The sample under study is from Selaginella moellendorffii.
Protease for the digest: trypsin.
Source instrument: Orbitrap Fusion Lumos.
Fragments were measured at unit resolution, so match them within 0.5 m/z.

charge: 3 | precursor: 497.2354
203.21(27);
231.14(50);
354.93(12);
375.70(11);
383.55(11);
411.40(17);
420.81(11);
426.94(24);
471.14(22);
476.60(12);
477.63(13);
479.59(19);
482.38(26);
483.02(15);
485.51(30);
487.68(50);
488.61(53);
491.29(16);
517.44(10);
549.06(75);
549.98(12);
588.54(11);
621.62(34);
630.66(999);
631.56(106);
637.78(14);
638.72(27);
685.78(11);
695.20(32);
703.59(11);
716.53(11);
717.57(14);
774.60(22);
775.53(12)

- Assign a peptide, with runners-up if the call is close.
  TEYDESGPSIVHR
Confidence: 99%
Not ruled out: nothing close

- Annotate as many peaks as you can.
  630.66 [y11(2+)] | 549.06 [y10(2+)] | 231.14 [b2] | 695.20 [y12(2+)] | 203.21 [a2] | 482.38 [y9-H2O(2+)] | 426.94 [y8(2+)]